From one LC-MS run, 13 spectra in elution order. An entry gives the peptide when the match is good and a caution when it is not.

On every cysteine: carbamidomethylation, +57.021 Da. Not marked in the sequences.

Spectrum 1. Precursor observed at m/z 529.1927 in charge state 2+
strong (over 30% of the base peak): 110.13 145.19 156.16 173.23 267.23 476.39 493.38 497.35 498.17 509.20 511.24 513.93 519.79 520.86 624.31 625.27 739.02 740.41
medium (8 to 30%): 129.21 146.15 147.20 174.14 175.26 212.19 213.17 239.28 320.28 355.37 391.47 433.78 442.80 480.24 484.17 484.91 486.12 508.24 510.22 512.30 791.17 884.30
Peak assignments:
* 267.23 = b2
* 156.16 = y1
* 884.30 = b9-H2O
* 239.28 = a2
* 213.17 = y2
* 320.28 = b3-H2O
* 791.17 = y8
First choice: HEAGDMM(ox)GGH
Posterior probability: 30%
Competing matches: HEAGDM(ox)MGGH, 30%
The peaks do not settle the modification site.

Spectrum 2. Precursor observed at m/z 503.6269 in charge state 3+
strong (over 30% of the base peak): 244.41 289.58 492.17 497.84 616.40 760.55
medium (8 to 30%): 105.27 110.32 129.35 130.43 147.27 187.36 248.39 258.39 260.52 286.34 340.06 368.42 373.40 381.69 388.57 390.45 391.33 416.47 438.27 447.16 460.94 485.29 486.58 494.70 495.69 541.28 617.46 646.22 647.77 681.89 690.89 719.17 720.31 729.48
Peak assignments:
* 616.40 = y5
* 447.16 = b8++
* 460.94 = y12+++
* 729.48 = y6
* 390.45 = b7++
* 340.06 = b6++
* 617.46 = y5 13C
* 485.29 = y4-H2O
* 541.28 = b5
First choice: KEGIIHTLIVDNR picked at isotope +1
Posterior probability: 95%
Mods: none
Cleavages seen: 5 of 12
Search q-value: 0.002

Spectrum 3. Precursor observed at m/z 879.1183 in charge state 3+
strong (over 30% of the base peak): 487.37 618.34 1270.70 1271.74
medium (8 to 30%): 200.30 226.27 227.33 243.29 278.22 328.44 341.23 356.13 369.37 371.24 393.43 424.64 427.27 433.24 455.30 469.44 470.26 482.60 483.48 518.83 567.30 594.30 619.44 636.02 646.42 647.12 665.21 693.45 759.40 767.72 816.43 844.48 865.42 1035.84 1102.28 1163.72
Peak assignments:
* 618.34 = y5
* 619.44 = y5 13C
* 844.48 = y7
* 433.24 = b8++
* 369.37 = b3
* 278.22 = y2
* 693.45 = b6
* 1035.84 = b10
* 767.72 = b14++
* 646.42 = b12++
* 1163.72 = b11
* 594.30 = b5
First choice: VLRPQVTAVAQQNQGEAPEPQDMK picked at isotope +1
Posterior probability: 90%
Mods: none
Cleavages seen: 11 of 23
Protein: Cytoplasmic dynein 1 heavy chain 1 (Dync1h1, Q9JHU4)
Residues: 481-504

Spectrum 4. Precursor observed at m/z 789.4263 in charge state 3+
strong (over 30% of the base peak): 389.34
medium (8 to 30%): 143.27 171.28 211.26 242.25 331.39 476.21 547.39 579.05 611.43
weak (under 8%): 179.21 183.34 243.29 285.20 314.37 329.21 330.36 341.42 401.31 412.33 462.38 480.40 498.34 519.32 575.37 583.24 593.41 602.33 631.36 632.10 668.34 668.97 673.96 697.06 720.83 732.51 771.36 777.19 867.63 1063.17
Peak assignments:
* 143.27 = a2
* 171.28 = b2
* 579.05 = y17+++
* 242.25 = b3
* 331.39 = y3
* 867.63 = y17++
* 412.33 = b5-H2O
* 329.21 = b4
* 519.32 = y5
* 314.37 = y3-NH3
First choice: GIASTSDPPTANIKPTPVVSTPSK picked at isotope +1
Posterior probability: 70%
Competing matches: GIASTSDPPTAN(deam)IKPTPVVSTPSK, 5%
A deamidated peptide is hard to tell from a heavier isotope of the unmodified one.

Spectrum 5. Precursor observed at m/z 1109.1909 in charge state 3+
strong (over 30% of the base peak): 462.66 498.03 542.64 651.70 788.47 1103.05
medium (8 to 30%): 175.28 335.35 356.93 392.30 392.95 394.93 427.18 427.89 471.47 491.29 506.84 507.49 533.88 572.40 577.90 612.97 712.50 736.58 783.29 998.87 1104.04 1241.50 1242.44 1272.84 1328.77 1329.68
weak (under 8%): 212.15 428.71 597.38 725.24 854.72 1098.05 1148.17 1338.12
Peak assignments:
* 498.03 = b12-H2O++
* 542.64 = b13++
* 651.70 = y5
* 788.47 = y6
* 1103.05 = precursor-H2O+++
* 471.47 = b11++
* 392.30 = b9++
* 736.58 = y12++
* 491.29 = y4
* 427.89 = b10++
* 577.90 = b14++
* 712.50 = b8
* 1328.77 = b16
* 506.84 = b12++
* 394.93 = y6++
* 335.35 = y2
* 1272.84 = y10
* 783.29 = b9
* 572.40 = y9++
* 998.87 = y19++
* 175.28 = y1
* 356.93 = b8++
* 1329.68 = b16 13C
* 1241.50 = b15
* 1338.12 = b30++
* 854.72 = b10
First choice: RPAASSAAAASAAASSPAGGGGEAQELLEHCGVCR picked at isotope +1
Posterior probability: 90%
Mods: only the fixed ones
Cleavages seen: 17 of 34
Protein: Transcription intermediary factor 1-beta (Trim28, Q62318)
Residues: 36-70

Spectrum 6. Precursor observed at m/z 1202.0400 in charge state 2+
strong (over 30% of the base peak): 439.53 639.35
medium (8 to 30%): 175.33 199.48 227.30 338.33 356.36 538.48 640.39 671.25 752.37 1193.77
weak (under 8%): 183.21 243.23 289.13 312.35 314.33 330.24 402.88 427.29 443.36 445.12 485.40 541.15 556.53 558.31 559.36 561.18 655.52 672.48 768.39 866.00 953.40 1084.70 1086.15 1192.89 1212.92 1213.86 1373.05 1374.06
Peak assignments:
* 439.53 = y3
* 639.35 = y5
* 538.48 = y4
* 338.33 = y2 or b3-H2O
* 640.39 = y5 13C
* 199.48 = a2
* 227.30 = b2
* 356.36 = b3
* 752.37 = y6
* 671.25 = b6
* 175.33 = y1
* 1084.70 = y9
* 768.39 = b7-NH3
* 427.29 = b4
* 953.40 = y8
* 556.53 = b5
* 1212.92 = y10
* 1192.89 = precursor-H2O++
First choice: LIEAEDNMNCQMSNITVTYR picked at isotope +1
Posterior probability: 30%
Competing matches: LIEAEDNMN(deam)CQMSNITVTYR, 25%; LIEAEDN(deam)MNCQMSNITVTYR, 20%; LIEAEDNMNCQ(deam)MSNITVTYR, 15%

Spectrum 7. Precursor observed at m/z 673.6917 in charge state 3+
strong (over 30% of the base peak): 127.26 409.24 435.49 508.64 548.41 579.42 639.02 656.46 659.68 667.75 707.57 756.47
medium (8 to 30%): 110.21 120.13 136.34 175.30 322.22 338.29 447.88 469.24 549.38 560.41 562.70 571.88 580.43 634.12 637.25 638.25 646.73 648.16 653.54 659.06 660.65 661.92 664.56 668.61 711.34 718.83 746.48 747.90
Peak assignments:
* 707.57 = y6
* 579.42 = y5
* 548.41 = b5
* 508.64 = y4
* 409.24 = y3
* 667.75 = precursor-H2O+++
* 435.49 = b4
* 756.47 = b13++
* 322.22 = b3
* 136.34 = immonium Y
* 338.29 = y2
* 711.34 = b6
* 175.30 = y1
* 549.38 = b5 13C
* 580.43 = y5 13C
* 648.16 = b11-H2O++
* 110.21 = immonium H
First choice: HALIIYDDLSK(carb)QAVAYR
Posterior probability: 90%
Mods: carbamylation on K11
Mass error: -2.6 ppm
Cleavages seen: 10 of 16
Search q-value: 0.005

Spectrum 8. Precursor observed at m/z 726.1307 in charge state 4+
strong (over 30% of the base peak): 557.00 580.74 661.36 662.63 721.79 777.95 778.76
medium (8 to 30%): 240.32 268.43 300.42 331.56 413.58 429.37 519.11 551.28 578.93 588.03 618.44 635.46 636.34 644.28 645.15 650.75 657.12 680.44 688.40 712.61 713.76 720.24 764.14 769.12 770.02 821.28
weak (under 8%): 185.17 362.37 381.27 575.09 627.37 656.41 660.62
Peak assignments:
* 661.36 = y6
* 580.74 = b18+++
* 557.00 = b17+++
* 777.95 = b16++
* 644.28 = y6-NH3 or b13++
* 712.61 = b15-H2O++
* 519.11 = b16+++
* 588.03 = b12++
* 821.28 = y7
* 769.12 = b16-H2O++
* 362.37 = y3
* 656.41 = b20+++
First choice: QVASHVGLHSASIPGILALDLCPSDTNK picked at isotope +1
Posterior probability: 85%
Mods: only the fixed ones
Cleavages seen: 8 of 27

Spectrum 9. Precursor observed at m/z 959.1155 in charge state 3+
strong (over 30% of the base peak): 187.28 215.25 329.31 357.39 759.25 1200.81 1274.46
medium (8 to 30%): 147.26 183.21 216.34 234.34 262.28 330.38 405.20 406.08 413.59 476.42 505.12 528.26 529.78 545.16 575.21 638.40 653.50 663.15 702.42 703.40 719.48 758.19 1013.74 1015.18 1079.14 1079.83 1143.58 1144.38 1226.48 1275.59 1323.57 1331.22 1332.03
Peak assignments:
* 1200.81 = y21++
* 187.28 = a2
* 1274.46 = y22++
* 215.25 = b2
* 329.31 = b3
* 357.39 = y3
* 1143.58 = y20++
* 1331.22 = y23++
* 653.50 = y6
* 1079.14 = y19++
* 476.42 = b4
* 147.26 = y1
* 663.15 = y11++
* 719.48 = b6
First choice: TLNFNEEGDAEEAMVDN(deam)WRPAQPLK
Posterior probability: 25%

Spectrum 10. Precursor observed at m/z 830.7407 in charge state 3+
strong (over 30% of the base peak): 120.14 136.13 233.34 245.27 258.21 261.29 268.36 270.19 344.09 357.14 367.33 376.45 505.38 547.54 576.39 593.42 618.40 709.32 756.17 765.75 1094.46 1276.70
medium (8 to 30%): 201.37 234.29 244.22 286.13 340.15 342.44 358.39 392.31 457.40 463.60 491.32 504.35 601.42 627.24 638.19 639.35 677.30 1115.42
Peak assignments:
* 233.34 = a2
* 709.32 = y12++
* 376.45 = b3
* 505.38 = b4
* 765.75 = y13++
* 120.14 = immonium F
* 1094.46 = y10
* 261.29 = b2
* 136.13 = immonium Y
* 756.17 = y6
* 1115.42 = y19++
* 601.42 = y5-H2O
* 504.35 = y4
* 358.39 = b3-H2O
First choice: LFDEVQEVIYCPAAVHN(deam)DLEK
Posterior probability: 45%
Competing matches: LFDEVQEVIYCPAAVHNDLEK picked at isotope +1, 35%

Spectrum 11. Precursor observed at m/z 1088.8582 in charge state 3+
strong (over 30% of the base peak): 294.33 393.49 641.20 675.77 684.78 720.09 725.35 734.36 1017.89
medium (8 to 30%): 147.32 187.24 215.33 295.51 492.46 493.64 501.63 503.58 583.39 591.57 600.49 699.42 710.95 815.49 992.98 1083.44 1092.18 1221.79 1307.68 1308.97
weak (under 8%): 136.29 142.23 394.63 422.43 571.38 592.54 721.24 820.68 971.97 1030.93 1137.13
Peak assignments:
* 294.33 = y2
* 393.49 = y3
* 492.46 = y4
* 215.33 = b2
* 187.24 = a2
* 1307.68 = y12
* 147.32 = y1
* 710.95 = y13++
* 591.57 = y5
* 493.64 = y4 13C
* 136.29 = immonium Y
* 394.63 = y3 13C
* 820.68 = y7
First choice: LTPPVQEEMGHCDSVYLSEVGDTQVVVFK picked at isotope +1
Posterior probability: 75%
Competing matches: LTPPVQ(deam)EEMGHCDSVYLSEVGDTQVVVFK, 10%

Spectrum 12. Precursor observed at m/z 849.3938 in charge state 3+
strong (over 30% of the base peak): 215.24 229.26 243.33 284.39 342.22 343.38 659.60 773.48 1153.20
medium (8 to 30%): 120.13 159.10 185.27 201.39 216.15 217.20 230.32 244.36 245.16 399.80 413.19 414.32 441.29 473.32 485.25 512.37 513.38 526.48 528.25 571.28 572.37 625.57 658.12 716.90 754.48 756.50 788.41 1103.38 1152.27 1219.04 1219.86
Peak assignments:
* 243.33 = b2
* 342.22 = b3
* 215.24 = a2
* 284.39 = y2
* 773.48 = y6
* 659.60 = b6
* 159.10 = immonium W
* 1103.38 = y18++
* 756.50 = y6-NH3
* 754.48 = b7-H2O
* 788.41 = b13++
* 526.48 = b5-H2O
* 716.90 = y11++
First choice: LEVSDDLENVCN(deam)WVVDTCLHK
Posterior probability: 50%
Competing matches: LEVSDDLENVCNWVVDTCLHK picked at isotope +1, 20%; LEVSDDLEN(deam)VCNWVVDTCLHK, 15%

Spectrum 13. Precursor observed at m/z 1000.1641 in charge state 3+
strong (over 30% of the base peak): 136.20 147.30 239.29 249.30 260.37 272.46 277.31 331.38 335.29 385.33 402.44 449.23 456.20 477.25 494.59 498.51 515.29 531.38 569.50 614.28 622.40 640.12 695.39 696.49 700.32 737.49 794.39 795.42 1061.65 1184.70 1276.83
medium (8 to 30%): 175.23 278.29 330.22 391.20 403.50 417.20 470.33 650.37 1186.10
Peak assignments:
* 136.20 = immonium Y
* 614.28 = b5
* 402.44 = b3
* 794.39 = y7
* 494.59 = y4
* 239.29 = b2
* 622.40 = y5
* 515.29 = b4
* 531.38 = b9++
* 260.37 = y2
* 737.49 = y6
* 331.38 = y3
* 147.30 = y1
* 1184.70 = y10
* 1061.65 = b9
* 403.50 = b3 13C
First choice: THYIVGYNLPSYEYLYNLGDQYALK picked at isotope +1
Posterior probability: 90%
Mods: none
Cleavages seen: 13 of 24

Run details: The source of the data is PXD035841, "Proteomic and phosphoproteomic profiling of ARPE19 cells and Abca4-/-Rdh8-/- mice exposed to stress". The study covers Homo sapiens and Mus musculus. Recorded for this sample: genotype: Abca4-/-Rdh8-/- double knockout; material: retina. enzyme=trypsin. Fragmentation was carried out by HCD, with Orbitrap Fusion Lumos as the instrument. Low-resolution MS/MS; allow 0.5 m/z on fragment masses.